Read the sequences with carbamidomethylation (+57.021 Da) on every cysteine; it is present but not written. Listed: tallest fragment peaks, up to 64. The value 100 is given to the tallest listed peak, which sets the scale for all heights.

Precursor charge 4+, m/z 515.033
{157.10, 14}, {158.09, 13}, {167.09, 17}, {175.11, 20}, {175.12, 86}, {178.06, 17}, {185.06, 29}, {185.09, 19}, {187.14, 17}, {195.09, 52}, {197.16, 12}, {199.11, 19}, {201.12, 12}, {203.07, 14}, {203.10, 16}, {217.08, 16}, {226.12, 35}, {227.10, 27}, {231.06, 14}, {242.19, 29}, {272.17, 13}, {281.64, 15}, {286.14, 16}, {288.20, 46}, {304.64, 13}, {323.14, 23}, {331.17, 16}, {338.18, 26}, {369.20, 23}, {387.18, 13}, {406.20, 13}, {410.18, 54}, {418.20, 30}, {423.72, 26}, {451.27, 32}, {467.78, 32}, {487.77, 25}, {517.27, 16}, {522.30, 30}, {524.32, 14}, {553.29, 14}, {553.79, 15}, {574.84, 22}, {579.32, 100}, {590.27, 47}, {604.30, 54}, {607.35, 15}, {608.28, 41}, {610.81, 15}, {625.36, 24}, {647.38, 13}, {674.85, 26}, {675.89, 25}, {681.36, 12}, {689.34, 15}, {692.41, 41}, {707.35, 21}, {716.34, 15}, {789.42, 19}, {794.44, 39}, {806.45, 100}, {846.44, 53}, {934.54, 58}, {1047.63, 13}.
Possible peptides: {"GHQSPTVTTTLKNLGALYR": 0.99}
Modifications: none | Calculated monoisotopic mass: 2056.1065 Da | Explained intensity: 64% | Backbone bonds with an ion: 16 of 18 | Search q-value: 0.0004 | Residues the ladder does not order: G1-H2, P5-T6
Labelled peaks:
157.10	int. SP-CO
158.09	y1-NH3
167.09	a2
175.11	int. TT-CO
175.12	y1
185.09	int. SP
195.09	b2
199.11	int. PT
201.12	int. TV
203.10	int. TT
242.19	int. LK
286.14	int. SPT
304.64	b6^2+
323.14	b3
338.18	y2
410.18	b4
451.27	y3
467.78	y8^2+
522.30	y4
524.32	y9^2+
553.29	b11-H2O^2+
553.79	b11-H2O^2+ M+1
574.84	y10^2+
579.32	y5
590.27	b6-H2O
608.28	b6
625.36	y11^2+
674.85	b13-NH3^2+
675.89	y12^2+
689.34	b7-H2O
692.41	y6
707.35	b7
789.42	y7-NH3
806.45	y7
934.54	y8
1047.63	y9

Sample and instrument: Species in the dataset: Homo sapiens and Doryteuthis pealeii. Digestion was done with trypsin. The measurements used Orbitrap Exploris 480 as the mass spectrometer and HCD for fragmentation.